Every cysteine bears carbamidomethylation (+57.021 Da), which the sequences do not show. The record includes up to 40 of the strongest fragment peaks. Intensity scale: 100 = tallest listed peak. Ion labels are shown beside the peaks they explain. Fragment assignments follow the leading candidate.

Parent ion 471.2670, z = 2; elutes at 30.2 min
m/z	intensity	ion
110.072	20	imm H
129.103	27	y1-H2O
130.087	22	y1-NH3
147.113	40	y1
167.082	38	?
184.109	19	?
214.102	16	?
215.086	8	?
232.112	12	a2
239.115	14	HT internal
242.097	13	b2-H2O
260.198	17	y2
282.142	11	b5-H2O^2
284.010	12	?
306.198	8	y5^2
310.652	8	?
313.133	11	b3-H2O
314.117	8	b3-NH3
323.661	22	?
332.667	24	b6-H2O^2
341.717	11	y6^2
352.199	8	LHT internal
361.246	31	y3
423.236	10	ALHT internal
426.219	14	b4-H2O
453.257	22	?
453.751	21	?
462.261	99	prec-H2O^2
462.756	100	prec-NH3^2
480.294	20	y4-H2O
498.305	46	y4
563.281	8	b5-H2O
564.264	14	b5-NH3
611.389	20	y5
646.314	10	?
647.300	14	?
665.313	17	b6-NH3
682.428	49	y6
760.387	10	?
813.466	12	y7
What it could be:
1) QMALHTLK, probability 99%
Mods: none | Chemical formula: C41H72N12O11S | Calculated monoisotopic mass: 940.5164 Da | Precursor mass error: +3.2 ppm | Matched intensity: 77% | Protein: Spermatogenesis-associated protein 20 (SPATA20, Q8TB22) | Residues: 295-302 | Observed mass: 940.519 Da | Order taken from the database: none

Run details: The sample comes from Homo sapiens. For these spectra the fragmentation method was HCD.